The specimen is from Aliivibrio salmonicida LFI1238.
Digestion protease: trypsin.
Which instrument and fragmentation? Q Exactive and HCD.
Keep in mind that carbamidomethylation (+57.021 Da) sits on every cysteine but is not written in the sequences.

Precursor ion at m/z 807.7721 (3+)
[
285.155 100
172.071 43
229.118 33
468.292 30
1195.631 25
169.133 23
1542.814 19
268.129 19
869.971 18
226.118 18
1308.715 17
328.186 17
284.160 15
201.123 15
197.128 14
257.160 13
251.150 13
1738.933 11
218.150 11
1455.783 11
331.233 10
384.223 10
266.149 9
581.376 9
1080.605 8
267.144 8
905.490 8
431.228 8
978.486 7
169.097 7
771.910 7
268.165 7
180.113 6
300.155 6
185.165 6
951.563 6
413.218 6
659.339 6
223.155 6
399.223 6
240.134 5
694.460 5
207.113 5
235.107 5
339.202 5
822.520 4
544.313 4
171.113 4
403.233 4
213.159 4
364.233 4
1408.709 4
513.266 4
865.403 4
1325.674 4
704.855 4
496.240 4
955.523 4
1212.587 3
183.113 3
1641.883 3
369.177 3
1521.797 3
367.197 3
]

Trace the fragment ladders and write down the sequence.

Precursor m/z = 807.7721, charge = 3+, neutral mass = 2420.294 Da.

With water plus a proton (19.018) as the starting point, the y ladder from the C-terminus reads:
y2 218.150: +199.132 = a mass that would fit A + K
y3 331.233: +113.083 = L/I
y4 468.292: +137.059 = H
y5 581.376: +113.084 = L/I
y6 694.460: +113.084 = L/I
y7 822.520: +128.060 = Q
y8 951.563: +129.043 = E
y9 1080.605: +129.042 = E
y10 1195.631: +115.026 = D
y11 1308.715: +113.084 = L/I
y12 1455.783: +147.068 = F
y13 1542.814: +87.031 = S
y14 1641.883: +99.069 = V
y15 1738.933: +97.050 = P
Last y ion to MH+: 682.37 = an unassigned stretch

Here is the b series, read from the N-terminus and starting from a proton (1.007):
b2 172.071: +171.064 = a mass that would fit G + N
b3 285.155: +113.084 = L/I
b4 384.223: +99.068 = V
b5 513.266: +129.043 = E

b 513.266 plus y 1738.933 differs from the neutral mass plus two protons by 170.11 = a mass that would fit A + V, or G + L/I

Partial sequence: {171.064}LVE{170.11}PVSFLDEEQLLHL{199.132}. L is written for L/I.

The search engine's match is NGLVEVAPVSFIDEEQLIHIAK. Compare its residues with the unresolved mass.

- NG: calculated 171.064, observed 171.064
- VA: calculated 170.106, observed 170.11
- AK: calculated 199.132, observed 199.132
Peptide mass: 2420.295 Da (calculated).

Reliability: 99%
Fragment ions:
  218.150 y2
  331.233 y3
  468.292 y4
  581.376 y5
  694.460 y6
  822.520 y7
  951.563 y8
  1080.605 y9
  1195.631 y10
  1308.715 y11
  1455.783 y12
  1542.814 y13
  771.910 y13^2+
  1641.883 y14
  1738.933 y15
  869.971 y15^2+
  905.490 y16^2+
  172.071 b2
  285.155 b3
  384.223 b4
  513.266 b5
  201.123 y2-NH3
  267.144 b3-H2O
  268.129 b3-NH3
  367.197 b4-NH3
  496.240 b5-NH3
  257.160 a3
  169.097 internal AP
  169.133 internal PV-CO
  171.113 internal GL
  185.165 internal LV-CO
  197.128 internal PV
  207.113 internal SF-CO
  213.159 internal LV
  223.155 internal IH-CO
  229.118 internal VE
  235.107 internal SF
  251.150 internal IH
  266.149 internal PVS-H2O
  268.165 internal VAP
  284.160 internal PVS
  300.155 internal EVA
  328.186 internal VEV
  364.233 internal LIH
  399.223 internal GLVE
  431.228 internal PVSF
  544.313 internal PVSFI
  659.339 internal PVSFID